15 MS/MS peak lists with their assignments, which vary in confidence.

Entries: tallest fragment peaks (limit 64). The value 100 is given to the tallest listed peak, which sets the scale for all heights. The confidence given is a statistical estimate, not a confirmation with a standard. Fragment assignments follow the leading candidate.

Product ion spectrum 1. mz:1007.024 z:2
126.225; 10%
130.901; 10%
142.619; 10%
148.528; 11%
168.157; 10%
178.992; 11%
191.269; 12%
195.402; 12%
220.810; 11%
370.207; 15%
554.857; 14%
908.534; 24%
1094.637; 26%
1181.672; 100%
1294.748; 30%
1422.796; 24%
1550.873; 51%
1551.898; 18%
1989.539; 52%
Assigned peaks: 1181.672 is y11, 1550.873 is y14, 1294.748 is y12, 1094.637 is y10, 908.534 is y8, 1422.796 is y13, 370.207 is int(IQQ)
Putative IDs:
1. M[Oxidation]SDIQQISSVGLLELAHR [probable, 90%]
Theoretical neutral mass: 2012.0361 Da | Bond coverage: 6 of 17 | Protein match: protein O-GlcNAc transferase (LOC113498372, A0A7E5W1N0)

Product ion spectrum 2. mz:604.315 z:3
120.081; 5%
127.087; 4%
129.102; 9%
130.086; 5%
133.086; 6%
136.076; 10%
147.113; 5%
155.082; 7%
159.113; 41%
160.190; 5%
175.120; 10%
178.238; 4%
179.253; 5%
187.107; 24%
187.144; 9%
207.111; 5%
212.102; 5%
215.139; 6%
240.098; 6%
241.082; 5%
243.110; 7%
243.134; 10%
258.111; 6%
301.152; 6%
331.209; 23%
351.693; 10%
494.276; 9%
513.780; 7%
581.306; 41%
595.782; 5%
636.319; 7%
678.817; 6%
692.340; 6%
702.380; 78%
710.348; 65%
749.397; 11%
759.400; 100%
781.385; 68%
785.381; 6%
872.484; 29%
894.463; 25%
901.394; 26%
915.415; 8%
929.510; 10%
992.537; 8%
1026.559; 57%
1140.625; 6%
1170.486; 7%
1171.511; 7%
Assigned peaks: 759.400 is y7, 702.380 is y6, 1026.559 is y10, 159.113 is a2, 872.484 is y8, 187.107 is b2, 243.134 is int(LE), 929.510 is y9, 351.693 is y6 2+, 175.120 is y1, 187.144 is int(LT-CO), 243.110 is int(NQ), 155.082 is int(PG), 513.780 is y10 2+, 215.139 is int(LT), 785.381 is b7, 212.102 is int(NP), 127.087 is int(PG-CO)
Putative IDs:
1. SVLENQNPGLGPSELTR [probable, 90%]
Theoretical neutral mass: 1809.9221 Da | Bond coverage: 7 of 16 | Protein match: WD repeat and HMG-box DNA-binding protein 1 (LOC113502160, A0A7E5WFA3)

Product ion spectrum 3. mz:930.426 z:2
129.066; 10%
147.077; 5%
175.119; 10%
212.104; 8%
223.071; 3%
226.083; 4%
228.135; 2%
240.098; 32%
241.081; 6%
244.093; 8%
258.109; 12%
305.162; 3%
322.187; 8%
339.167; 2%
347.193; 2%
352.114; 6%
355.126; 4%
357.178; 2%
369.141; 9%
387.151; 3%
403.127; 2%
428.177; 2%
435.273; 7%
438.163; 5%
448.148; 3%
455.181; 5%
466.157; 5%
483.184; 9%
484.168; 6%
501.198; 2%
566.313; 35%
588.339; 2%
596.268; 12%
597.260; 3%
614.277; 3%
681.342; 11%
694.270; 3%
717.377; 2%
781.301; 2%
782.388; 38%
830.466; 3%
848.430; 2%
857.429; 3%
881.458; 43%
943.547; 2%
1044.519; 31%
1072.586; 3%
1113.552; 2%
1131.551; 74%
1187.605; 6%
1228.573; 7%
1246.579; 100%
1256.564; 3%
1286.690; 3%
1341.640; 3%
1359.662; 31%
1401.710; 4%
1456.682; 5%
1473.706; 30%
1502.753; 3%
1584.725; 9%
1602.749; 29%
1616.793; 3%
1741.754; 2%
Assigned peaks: 1246.579 is y10, 1131.551 is y9, 881.458 is y7, 782.388 is y6, 566.313 is y4, 240.098 is b2-H2O, 1044.519 is y8, 1359.662 is y11, 1473.706 is y12, 1602.749 is y13, 258.109 is b2, 596.268 is b5-H2O, 681.342 is y5, 175.119 is y1, 369.141 is b3-H2O, 1584.725 is y13-H2O, 483.184 is b4-H2O, 244.093 is int(EN), 322.187 is y2, 1228.573 is y10-H2O, 435.273 is y3, 241.081 is b2-NH3, 484.168 is b4-NH3, 1456.682 is y12-NH3, 226.083 is int(EN-H2O), 387.151 is b3, 305.162 is y2-NH3, 614.277 is b5, 501.198 is b4, 357.178 is int(ENL), 339.167 is int(ENL-H2O), 228.135 is int(NL)
Putative IDs:
1. EQENLDSYVTDMLFR [secure, 99%]
Theoretical neutral mass: 1858.8407 Da | Bond coverage: 13 of 14

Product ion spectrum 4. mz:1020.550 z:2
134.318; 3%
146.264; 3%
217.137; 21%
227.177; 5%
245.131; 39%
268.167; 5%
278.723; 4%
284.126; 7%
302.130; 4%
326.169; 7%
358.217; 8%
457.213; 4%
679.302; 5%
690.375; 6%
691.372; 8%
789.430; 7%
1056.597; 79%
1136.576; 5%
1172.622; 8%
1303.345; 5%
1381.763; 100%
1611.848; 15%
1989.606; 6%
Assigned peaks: 1381.763 is y13, 1056.597 is y10, 245.131 is b2, 217.137 is a2, 1611.848 is y15, 691.372 is y13 2+, 358.217 is b3, 789.430 is y7, 326.169 is int(PLD), 284.126 is int(DPA), 690.375 is y6, 268.167 is int(PAV), 227.177 is int(LI)
Putative IDs:
1. MLIATEPLDPAVVSEEVVK [probable, 90%]
Theoretical neutral mass: 2039.0860 Da | Bond coverage: 7 of 18

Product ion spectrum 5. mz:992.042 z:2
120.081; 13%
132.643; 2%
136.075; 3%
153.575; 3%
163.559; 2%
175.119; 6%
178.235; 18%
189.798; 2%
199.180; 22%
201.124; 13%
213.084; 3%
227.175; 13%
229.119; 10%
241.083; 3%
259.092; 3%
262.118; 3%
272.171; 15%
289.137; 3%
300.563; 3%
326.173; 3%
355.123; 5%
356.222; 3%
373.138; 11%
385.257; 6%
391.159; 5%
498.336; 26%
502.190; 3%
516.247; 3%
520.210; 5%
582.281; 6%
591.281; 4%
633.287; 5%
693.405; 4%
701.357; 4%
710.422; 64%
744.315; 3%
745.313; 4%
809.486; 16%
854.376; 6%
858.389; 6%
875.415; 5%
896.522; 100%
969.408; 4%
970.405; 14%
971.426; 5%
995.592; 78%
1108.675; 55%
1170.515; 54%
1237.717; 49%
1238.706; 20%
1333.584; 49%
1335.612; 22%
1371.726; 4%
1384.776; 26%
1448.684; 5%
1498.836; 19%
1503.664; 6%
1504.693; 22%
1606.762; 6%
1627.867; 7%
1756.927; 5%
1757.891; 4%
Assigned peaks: 896.522 is y8, 995.592 is y9, 710.422 is y6, 1108.675 is y10, 1237.717 is y11, 1384.776 is y12, 498.336 is y4, 199.180 is a2, 1498.836 is y13, 809.486 is y7, 272.171 is y2, 227.175 is b2, 201.124 is int(DI-CO), 120.081 is imm(F), 373.138 is int(EEN), 229.119 is int(DI), 1627.867 is y14, 385.257 is y3, 175.119 is y1, 858.389 is b7-NH3, 582.281 is b5-NH3, 1756.927 is y15, 391.159 is int(ENF), 875.415 is b7, 355.123 is int(EEN-H2O), 356.222 is b3, 262.118 is int(NF), 241.083 is int(EE-H2O), 326.173 is int(PDI), 259.092 is int(EE)
Putative IDs:
1. LIEENFELVSVPDILPR [secure, 99%]
Theoretical neutral mass: 1982.0724 Da | Bond coverage: 14 of 16

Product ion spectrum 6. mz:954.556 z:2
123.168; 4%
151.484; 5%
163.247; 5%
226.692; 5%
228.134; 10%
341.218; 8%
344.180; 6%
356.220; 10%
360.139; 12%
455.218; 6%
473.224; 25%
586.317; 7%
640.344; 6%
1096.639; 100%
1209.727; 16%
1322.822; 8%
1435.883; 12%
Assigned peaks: 1096.639 is y11, 473.224 is b4, 1209.727 is y12, 360.139 is b3, 1435.883 is y14, 228.134 is int(VQ), 356.220 is int(EII), 1322.822 is y13, 586.317 is b5, 344.180 is int(TEI), 455.218 is b4-H2O
Putative IDs:
1. ETEIILLPAVQAGLEALK [probable, 90%]
Theoretical neutral mass: 1907.0979 Da | Bond coverage: 5 of 17 | Protein match: Protein transport protein Sec24C isoform X1 (LOC113498362, A0A7E5W0N1)

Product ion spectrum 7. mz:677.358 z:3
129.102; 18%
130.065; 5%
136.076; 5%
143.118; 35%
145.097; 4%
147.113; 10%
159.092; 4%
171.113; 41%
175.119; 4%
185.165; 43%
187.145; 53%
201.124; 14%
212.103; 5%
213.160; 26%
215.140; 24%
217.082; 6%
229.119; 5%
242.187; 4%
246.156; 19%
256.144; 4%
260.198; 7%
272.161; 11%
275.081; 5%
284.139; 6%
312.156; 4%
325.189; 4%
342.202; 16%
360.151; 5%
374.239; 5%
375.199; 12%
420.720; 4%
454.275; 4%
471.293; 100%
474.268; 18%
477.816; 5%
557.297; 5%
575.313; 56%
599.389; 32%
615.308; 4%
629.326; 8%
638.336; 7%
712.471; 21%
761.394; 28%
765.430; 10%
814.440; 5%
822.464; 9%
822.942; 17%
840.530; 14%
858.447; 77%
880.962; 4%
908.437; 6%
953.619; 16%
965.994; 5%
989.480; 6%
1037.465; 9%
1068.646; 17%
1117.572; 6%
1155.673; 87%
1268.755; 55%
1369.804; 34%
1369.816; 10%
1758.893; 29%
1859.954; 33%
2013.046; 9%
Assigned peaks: 471.293 is y4, 1155.673 is y10, 1268.755 is y11, 187.145 is int(TL-CO), 171.113 is b2, 143.118 is a2, 1369.804 is y12, 1859.954 is y16, 599.389 is y5, 1758.893 is y15, 215.140 is int(TL), 712.471 is y6, 129.102 is y1-H2O, 1068.646 is y9, 953.619 is y8, 201.124 is int(LS), 840.530 is y7, 272.161 is b3, 765.430 is y13 2+, 147.113 is y1, 260.198 is y2, 217.082 is int(TD), 212.103 is int(PN), 229.119 is int(DL), 275.081 is int(NC[Carbamidomethyl]), 965.994 is y17 2+, 374.239 is y3, 325.189 is int(PNL), 242.187 is y2-H2O
Putative IDs:
1. VATDNC[Carbamidomethyl]TLSDLQLKPNLK [secure, 99%]
Theoretical neutral mass: 2029.0514 Da | Bond coverage: 16 of 17

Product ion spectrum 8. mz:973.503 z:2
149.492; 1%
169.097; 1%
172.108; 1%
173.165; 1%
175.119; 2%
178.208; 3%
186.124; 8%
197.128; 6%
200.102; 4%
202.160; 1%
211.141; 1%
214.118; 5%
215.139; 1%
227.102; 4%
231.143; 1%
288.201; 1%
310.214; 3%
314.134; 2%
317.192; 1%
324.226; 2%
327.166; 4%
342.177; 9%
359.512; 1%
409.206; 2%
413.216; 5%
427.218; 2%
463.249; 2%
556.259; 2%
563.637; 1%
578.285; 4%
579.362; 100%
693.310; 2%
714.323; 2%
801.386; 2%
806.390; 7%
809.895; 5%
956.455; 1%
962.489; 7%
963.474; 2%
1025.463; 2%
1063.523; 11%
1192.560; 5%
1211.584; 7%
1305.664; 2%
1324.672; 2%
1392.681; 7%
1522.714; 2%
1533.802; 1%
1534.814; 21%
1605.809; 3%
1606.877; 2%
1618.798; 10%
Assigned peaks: 1063.523 is y10, 1618.798 is y15, 806.390 is y7, 1392.681 is y13, 962.489 is y9, 197.128 is b2-H2O, 1192.560 is y11, 809.895 is y15 2+, 578.285 is y5, 310.214 is b3-H2O, 693.310 is y6, 801.386 is y15-NH3 2+, 427.218 is int(LPES), 1305.664 is y12, 314.134 is int(PES), 556.259 is int(PESLE), 463.249 is y4, 215.139 is b2
Putative IDs:
1. ITLPESLETGVIDDQTSK [secure, 99%]
Theoretical neutral mass: 1944.9892 Da | Bond coverage: 11 of 17 | Protein match: Uncharacterized protein LOC113494126 isoform X1 (LOC113494126, A0A7E5VIJ3)

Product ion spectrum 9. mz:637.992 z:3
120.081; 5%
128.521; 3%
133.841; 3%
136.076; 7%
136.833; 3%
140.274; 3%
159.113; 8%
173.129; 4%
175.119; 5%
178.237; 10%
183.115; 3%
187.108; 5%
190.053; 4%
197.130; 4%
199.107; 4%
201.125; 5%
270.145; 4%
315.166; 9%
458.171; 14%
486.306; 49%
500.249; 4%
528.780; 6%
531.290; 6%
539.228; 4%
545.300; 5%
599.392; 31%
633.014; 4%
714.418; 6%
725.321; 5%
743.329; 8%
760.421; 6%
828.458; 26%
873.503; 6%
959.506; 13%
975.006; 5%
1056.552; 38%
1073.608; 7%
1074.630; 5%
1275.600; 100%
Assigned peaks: 486.306 is y4, 1056.552 is y9, 599.392 is y5, 828.458 is y7, 458.171 is int(PMND), 959.506 is y8, 315.166 is b3, 159.113 is a2, 743.329 is b8, 714.418 is y6, 528.780 is y9 2+, 175.119 is y1, 725.321 is b8-H2O, 187.108 is b2, 500.249 is b5, 199.107 is int(PT)
Putative IDs:
1. SVQANGADLPMNDIPTLR [secure, 99%]
Theoretical neutral mass: 1910.9520 Da | Bond coverage: 11 of 17 | Protein match: Bifunctional UDP-N-acetylglucosamine transferase and deubiquitinase ALG13 (LOC113500182, A0A7E5W7U2)

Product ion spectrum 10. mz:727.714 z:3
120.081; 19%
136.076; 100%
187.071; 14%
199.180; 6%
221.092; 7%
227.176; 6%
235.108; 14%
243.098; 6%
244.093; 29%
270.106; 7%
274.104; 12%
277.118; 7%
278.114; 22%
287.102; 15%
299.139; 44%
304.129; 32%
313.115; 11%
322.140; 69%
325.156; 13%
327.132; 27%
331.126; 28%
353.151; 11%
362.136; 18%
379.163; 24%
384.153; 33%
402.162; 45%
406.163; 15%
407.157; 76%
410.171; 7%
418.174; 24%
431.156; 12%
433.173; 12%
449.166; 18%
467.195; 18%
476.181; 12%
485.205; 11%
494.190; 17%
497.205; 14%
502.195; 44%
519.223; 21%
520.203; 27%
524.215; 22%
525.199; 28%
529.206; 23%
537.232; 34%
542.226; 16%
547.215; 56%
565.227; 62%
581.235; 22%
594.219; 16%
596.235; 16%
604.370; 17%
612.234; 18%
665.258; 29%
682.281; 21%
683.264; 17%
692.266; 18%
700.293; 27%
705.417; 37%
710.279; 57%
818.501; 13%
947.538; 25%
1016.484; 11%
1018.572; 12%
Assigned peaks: 705.417 is y7, 947.538 is y9, 120.081 is imm(F), 604.370 is y6, 818.501 is y8, 1018.572 is y10, 1016.484 is b9, 199.180 is a2, 227.176 is b2
Putative IDs:
1. LLFNPGEMNFAEITGTTVVK [probable, 90%]
Theoretical neutral mass: 2180.1187 Da | Bond coverage: 7 of 19 | Protein match: Myb-binding protein 1A-like protein (LOC113502868, A0A7E5WJ99)

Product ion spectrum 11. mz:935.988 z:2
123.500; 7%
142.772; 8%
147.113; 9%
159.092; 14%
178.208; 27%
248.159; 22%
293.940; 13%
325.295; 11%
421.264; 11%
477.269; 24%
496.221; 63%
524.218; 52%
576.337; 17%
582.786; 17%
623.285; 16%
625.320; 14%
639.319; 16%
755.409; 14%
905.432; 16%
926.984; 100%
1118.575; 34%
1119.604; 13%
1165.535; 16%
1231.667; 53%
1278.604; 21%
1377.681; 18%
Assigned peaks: 926.984 is precursor-H2O 2+, 1231.667 is y10, 524.218 is b4-NH3, 1118.575 is y9, 477.269 is y4, 248.159 is y2, 1278.604 is b10-NH3, 1377.681 is b11-NH3, 582.786 is b9-H2O 2+, 576.337 is y5, 623.285 is b5-NH3, 639.319 is b10-H2O 2+, 1165.535 is b9-NH3, 159.092 is imm(W), 147.113 is y1
Putative IDs:
1. QPEWVIYHELVQTTK [probable, 90%]
Theoretical neutral mass: 1869.9625 Da | Bond coverage: 6 of 14

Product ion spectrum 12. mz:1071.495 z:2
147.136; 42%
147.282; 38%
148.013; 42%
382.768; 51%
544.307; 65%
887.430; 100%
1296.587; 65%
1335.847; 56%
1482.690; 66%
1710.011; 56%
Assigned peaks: 887.430 is y8, 1482.690 is y12, 544.307 is y5, 1296.587 is y11
Putative IDs:
1. TSVDEKWDFFPDMPQATK [uncertain, 60%]

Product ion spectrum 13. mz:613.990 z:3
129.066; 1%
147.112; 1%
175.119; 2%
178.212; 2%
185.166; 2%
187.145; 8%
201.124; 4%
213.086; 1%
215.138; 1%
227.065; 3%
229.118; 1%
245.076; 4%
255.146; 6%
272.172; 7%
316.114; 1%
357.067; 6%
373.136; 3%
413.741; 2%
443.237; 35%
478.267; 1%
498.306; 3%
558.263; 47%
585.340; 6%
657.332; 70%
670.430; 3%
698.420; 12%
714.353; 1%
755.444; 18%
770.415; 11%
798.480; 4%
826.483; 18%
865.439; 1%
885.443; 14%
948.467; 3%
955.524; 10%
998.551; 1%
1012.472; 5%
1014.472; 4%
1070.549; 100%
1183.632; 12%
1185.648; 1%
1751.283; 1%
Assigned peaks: 1070.549 is b10, 657.332 is y6, 558.263 is y5, 443.237 is y4, 826.483 is b8, 755.444 is b7, 885.443 is y8, 1183.632 is b11, 698.420 is b6, 770.415 is y7, 955.524 is b9, 272.172 is y2, 255.146 is y2-NH3, 585.340 is b5, 245.076 is int(ED), 798.480 is a8, 201.124 is int(SI), 373.136 is int(GAED), 498.306 is b4, 227.065 is int(ED-H2O), 670.430 is a6, 175.119 is y1, 413.741 is b8 2+, 129.066 is int(GA), 316.114 is int(AED), 478.267 is b9 2+, 229.118 is int(DI)
Putative IDs:
1. VRLESIGAEDIVDGNPR [secure, 99%]
Theoretical neutral mass: 1838.9486 Da | Bond coverage: 12 of 16

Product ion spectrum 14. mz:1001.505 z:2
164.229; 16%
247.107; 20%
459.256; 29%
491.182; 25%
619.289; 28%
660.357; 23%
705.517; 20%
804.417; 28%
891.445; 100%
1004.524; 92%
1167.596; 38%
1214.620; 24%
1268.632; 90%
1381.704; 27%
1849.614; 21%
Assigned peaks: 891.445 is y9, 1004.524 is y10, 1268.632 is y12, 1167.596 is y11, 804.417 is y8, 1381.704 is y13, 491.182 is b4-NH3, 660.357 is y6
Putative IDs:
1. QYTDILTYISGSPDTTVK [probable, 90%]
Theoretical neutral mass: 2000.9943 Da | Bond coverage: 7 of 17 | Protein match: Protein FAM114A2 (LOC113506397, A0A7E5WXM5)

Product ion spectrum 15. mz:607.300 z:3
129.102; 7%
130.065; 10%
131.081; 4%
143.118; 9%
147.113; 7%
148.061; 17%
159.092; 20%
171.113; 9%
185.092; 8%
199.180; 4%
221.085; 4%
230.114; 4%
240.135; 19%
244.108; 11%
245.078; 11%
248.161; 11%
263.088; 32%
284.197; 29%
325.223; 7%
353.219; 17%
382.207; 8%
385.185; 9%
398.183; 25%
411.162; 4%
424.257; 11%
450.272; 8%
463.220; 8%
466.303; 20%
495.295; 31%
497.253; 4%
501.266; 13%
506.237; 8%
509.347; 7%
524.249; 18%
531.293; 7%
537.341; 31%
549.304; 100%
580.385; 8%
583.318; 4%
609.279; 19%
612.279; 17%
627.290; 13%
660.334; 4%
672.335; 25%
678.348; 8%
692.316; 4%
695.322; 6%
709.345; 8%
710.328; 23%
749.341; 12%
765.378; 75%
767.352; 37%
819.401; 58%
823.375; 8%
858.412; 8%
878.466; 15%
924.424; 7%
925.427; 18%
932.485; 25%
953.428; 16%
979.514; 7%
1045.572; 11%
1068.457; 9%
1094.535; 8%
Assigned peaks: 549.304 is y5, 765.378 is y7, 398.183 is int(PWN), 159.092 is imm(W), 609.279 is b5-H2O, 612.279 is int(PWNVD), 878.466 is y8, 627.290 is b5, 248.161 is y2, 385.185 is int(TPW), 823.375 is b7-H2O, 678.348 is y6, 1094.535 is y10, 979.514 is y9, 924.424 is b8-H2O, 129.102 is y1-H2O, 147.113 is y1, 531.293 is y5-H2O, 660.334 is y6-H2O, 230.114 is b2, 497.253 is int(PWNV)
Putative IDs:
1. QTPWNVDTISEPGFTK [secure, 99%]
Theoretical neutral mass: 1818.8788 Da | Bond coverage: 10 of 15

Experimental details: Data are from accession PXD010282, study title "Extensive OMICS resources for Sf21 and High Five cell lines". The study's record names Spodoptera frugiperda and Trichoplusia ni. The proteins were cleaved with trypsin. Multiply charged fragments may be listed at their singly charged m/z, since the data were charge-deconvoluted.